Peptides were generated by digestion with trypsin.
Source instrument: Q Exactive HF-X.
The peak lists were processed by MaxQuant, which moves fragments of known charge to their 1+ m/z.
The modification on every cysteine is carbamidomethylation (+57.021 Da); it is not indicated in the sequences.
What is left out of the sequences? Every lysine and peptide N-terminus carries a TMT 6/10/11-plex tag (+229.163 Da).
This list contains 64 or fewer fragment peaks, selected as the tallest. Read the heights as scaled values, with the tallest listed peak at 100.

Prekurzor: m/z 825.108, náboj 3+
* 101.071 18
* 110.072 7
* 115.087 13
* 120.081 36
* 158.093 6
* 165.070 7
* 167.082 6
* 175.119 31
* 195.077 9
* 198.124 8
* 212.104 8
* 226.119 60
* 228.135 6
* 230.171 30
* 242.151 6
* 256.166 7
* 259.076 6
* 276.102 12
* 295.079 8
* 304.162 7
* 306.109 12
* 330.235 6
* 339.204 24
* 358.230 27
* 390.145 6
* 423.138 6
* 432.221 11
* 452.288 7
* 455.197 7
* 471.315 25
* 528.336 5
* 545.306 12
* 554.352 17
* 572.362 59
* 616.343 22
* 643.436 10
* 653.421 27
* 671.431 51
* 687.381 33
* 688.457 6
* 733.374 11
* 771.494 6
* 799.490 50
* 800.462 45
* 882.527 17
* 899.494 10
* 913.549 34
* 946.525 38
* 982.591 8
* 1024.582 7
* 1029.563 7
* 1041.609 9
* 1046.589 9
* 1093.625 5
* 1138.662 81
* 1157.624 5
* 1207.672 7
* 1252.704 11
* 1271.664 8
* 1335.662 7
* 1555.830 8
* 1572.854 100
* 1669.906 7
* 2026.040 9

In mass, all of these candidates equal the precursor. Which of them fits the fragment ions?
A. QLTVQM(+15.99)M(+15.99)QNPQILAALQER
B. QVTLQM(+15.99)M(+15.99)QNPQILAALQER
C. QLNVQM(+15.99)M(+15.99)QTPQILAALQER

Option A. b and y ions matched in the spectrum: 18 for A, 16 for B and 13 for C.

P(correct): 99%
Assigned peaks:
  101.07 imm(Q)
  158.09 y(1)-NH3
  175.12 y(1)
  198.12 internal PQ-CO
  212.10 internal NP
  226.12 internal PQ
  228.14 internal VQ
  230.17 intact tag
  242.15 internal QI
  256.17 internal LAA
  276.10 internal QM(+15.99)
  295.08 internal M(+15.99)M(+15.99)
  304.16 y(2)
  330.24 a(1)
  339.20 internal PQI
  358.23 b(1)
  390.15 internal M(+15.99)QN
  423.14 internal QM(+15.99)M(+15.99)
  432.22 y(3)
  452.29 internal PQIL
  471.32 b(2)
  545.31 y(4)
  554.35 b(3)-H2O
  572.36 b(3)
  616.34 y(5)
  643.44 a(4)
  653.42 b(4)-H2O
  671.43 b(4)
  687.38 y(6)
  771.49 a(5)
  799.49 b(5)
  800.46 y(7)
  882.53 b(6)-CH4SO
  913.55 y(8)
  946.53 b(6)
  1024.58 y(9)-NH3
  1029.56 b(7)-CH4SO
  1041.61 y(9)
  1138.66 y(10)
  1157.62 b(8)-CH4SO
  1252.70 y(11)
  1271.66 b(9)-CH4SO
  1335.66 b(9)